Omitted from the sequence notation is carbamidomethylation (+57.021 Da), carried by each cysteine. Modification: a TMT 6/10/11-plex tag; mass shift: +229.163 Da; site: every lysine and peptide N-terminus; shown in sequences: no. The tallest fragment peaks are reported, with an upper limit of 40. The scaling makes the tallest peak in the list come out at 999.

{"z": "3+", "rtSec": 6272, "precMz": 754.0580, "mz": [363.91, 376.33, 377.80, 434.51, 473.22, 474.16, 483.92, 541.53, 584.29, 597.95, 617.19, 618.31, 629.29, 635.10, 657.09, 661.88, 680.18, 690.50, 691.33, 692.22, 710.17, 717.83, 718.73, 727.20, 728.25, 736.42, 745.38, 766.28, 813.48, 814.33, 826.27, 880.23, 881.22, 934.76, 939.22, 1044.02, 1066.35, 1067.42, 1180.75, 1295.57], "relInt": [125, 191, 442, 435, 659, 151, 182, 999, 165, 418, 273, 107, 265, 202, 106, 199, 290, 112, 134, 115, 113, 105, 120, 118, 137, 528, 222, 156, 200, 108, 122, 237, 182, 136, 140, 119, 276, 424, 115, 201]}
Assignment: CNLHLVDIWNMIEAFR
Conf.: 99%
Molecular formula: C99[13C]4H159N26[15N]O26S2 | Calculated monoisotopic mass: 2259.1496 Da | Precursor mass error: +1.2 ppm | Share of listed intensity explained: 45% | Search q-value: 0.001 | Protein match: Dystrobrevin beta (DTNB, O60941) | Organism: Homo sapiens | Observed mass: 2259.152 Da | Order not shown by the fragments: C1-L3, I12-E13, A14-R16
Matched peaks:
635.10	y5
766.28	y6 +M
880.23	y7 +N
1066.35	y8 +W
617.19	b3 +CNL
377.80	b4 2+ +H
434.51	b5 2+ +L
483.92	b6 2+ +V
541.53	b7 2+ +D
597.95	b8 2+ +I
691.33	b9 2+ +W
934.76	b13 2+
813.48	b11 2+ or y13-H2O 2+
618.31	b3 isotope

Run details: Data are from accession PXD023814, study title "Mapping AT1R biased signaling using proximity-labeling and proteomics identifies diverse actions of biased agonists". The sample comes from Homo sapiens. Recorded for this sample: material: cells (streptavidin-enriched proximity-labeled proteins); genotype: doxycycline-inducible AT1R-APEX overexpression; extract: biotin-streptavidin enrichment; method: TMT multiplexed labeling, Orbitrap. Protease: trypsin. Fragmentation mode: CID. The fragment scans are low resolution (about ±0.5 m/z).